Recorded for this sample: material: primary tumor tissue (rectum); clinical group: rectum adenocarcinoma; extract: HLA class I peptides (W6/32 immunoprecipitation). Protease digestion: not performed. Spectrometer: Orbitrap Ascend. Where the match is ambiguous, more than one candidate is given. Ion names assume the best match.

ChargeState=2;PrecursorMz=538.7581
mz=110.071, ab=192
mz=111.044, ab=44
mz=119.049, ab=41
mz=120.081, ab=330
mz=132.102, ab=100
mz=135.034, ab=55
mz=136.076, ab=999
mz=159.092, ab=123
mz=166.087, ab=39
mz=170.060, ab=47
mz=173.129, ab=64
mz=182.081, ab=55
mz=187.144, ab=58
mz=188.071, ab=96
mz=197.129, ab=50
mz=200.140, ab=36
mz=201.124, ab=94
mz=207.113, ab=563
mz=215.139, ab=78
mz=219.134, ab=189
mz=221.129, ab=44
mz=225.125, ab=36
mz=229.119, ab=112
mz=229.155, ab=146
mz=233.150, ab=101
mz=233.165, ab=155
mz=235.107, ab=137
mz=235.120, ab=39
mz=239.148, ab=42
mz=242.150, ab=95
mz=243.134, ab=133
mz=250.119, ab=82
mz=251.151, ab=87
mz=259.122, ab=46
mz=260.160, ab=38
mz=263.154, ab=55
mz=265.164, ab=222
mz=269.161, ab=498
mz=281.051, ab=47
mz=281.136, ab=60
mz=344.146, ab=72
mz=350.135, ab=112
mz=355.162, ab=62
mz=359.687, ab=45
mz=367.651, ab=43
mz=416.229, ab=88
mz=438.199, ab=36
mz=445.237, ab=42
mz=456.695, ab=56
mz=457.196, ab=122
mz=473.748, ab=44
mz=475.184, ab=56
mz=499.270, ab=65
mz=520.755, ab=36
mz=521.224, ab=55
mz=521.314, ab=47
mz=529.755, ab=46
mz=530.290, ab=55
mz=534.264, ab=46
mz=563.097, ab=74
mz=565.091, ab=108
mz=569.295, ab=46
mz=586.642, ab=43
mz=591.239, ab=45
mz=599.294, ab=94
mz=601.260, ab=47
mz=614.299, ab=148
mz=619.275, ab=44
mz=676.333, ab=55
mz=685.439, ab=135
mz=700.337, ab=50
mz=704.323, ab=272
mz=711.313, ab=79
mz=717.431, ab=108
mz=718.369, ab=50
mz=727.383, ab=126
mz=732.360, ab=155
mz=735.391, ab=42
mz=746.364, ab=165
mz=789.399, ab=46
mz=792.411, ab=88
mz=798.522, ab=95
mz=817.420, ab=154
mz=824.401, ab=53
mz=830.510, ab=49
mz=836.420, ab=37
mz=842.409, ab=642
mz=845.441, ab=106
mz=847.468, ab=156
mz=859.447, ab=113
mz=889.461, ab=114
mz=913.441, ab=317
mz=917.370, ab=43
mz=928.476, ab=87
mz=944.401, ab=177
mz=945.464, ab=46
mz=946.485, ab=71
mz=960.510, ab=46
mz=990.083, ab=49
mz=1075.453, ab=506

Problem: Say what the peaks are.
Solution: 132.102 (y1), 269.161 (y2), 499.270 (y4), 614.299 (y5), 727.383 (y6), 842.409 (y7), 913.441 (y8), 235.107 (b2), 350.135 (b3), 251.151 (y2-H2O), 824.401 (y7-H2O), 207.113 (a2), 529.755 (parent-H2O(2+)), 344.146 (internal DLD), 475.184 (internal DLDM), 110.071 (immonium H), 136.076 (immonium Y)

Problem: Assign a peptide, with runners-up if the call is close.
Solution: YADLDMVHL
Match confidence: 99%
Not ruled out: nothing close